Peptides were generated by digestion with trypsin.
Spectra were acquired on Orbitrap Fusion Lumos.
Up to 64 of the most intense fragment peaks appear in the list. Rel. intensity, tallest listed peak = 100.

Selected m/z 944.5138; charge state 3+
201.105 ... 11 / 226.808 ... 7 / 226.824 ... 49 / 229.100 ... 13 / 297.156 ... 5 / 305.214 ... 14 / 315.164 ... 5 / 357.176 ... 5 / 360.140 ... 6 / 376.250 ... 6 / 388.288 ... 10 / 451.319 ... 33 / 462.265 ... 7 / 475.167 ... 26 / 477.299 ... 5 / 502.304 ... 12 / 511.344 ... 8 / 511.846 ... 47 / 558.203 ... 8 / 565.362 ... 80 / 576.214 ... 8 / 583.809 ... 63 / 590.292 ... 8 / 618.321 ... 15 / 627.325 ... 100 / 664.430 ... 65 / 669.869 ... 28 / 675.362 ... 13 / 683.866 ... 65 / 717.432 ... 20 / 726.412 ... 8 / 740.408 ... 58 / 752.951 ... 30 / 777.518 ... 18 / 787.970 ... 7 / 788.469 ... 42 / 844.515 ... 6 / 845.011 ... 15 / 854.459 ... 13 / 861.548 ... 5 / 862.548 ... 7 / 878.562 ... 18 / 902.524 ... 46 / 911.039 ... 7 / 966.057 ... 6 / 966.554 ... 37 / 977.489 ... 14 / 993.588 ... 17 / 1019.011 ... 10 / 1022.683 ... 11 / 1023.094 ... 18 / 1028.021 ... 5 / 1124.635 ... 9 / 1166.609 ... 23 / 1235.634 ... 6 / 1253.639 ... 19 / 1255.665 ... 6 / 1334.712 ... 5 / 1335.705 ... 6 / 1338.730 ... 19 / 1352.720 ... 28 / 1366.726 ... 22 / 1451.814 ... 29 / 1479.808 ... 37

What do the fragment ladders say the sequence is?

Precursor m/z 944.5138 at 3+ works out to 2830.520 Da neutral mass.

In the y series, reading runs from the C-terminus and begins at water plus a proton (19.018):
y1 451.319: +432.301 = K(+304.21)
y2 565.362: +114.043 = N
y3 664.430: +99.068 = V
y4 777.518: +113.088 = L/I
y5 878.562: +101.044 = T
y6 993.588: +115.026 = D
y7 1124.635: +131.047 = M
y8 1255.665: +131.030 = M
y9 1352.720: +97.055 = P
MH+ minus the last y ion: 1478.81 = an open gap

Take a proton (1.007) as the start and read the b series from the N-terminus:
b 1166.609: +1165.602 = an open gap
b 1253.639: +87.030 = S
b 1366.726: +113.087 = L/I
b 1479.808: +113.082 = L/I

These steps get as far as (1165.602 Da)SLLPMMDTLVNK(tmtpro), leaving the gaps open. Each L may be isoleucine.

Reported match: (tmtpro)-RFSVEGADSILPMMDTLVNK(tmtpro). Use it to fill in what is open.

(tmtpro)-RFSVEGAD accounts for the 1165.602 gap (calc. 1165.605).
Total: 2830.522 Da calculated, 2830.520 Da from the precursor.

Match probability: 0.99
Fragment matches:
| m/z | ion |
|---|---|
| 201.105 | int(PM-CO) |
| 229.100 | int(PM) |
| 305.214 | whole tag |
| 357.176 | int(VEGA) |
| 360.140 | int(PMM) |
| 451.319 | y1 |
| 462.265 | b5^2 |
| 475.167 | int(PMMD) |
| 565.362 | y2 |
| 576.214 | int(PMMDT) |
| 583.809 | b8^2 |
| 618.321 | b9-H2O^2 |
| 627.325 | b9^2 |
| 664.430 | y3 |
| 683.866 | b10^2 |
| 740.408 | b11^2 |
| 777.518 | y4 |
| 854.459 | b13^2 |
| 878.562 | y5 |
| 977.489 | b15^2 |
| 993.588 | y6 |
| 1019.011 | b16-H2O^2 |
| 1028.021 | b16^2 |
| 1124.635 | y7 |
| 1166.609 | b8 |
| 1235.634 | b9-H2O |
| 1253.639 | b9 |
| 1255.665 | y8 |
| 1334.712 | y9-H2O |
| 1335.705 | y9-NH3 |
| 1338.730 | a10 |
| 1352.720 | y9 |
| 1366.726 | b10 |
| 1451.814 | a11 |
| 1479.808 | b11 |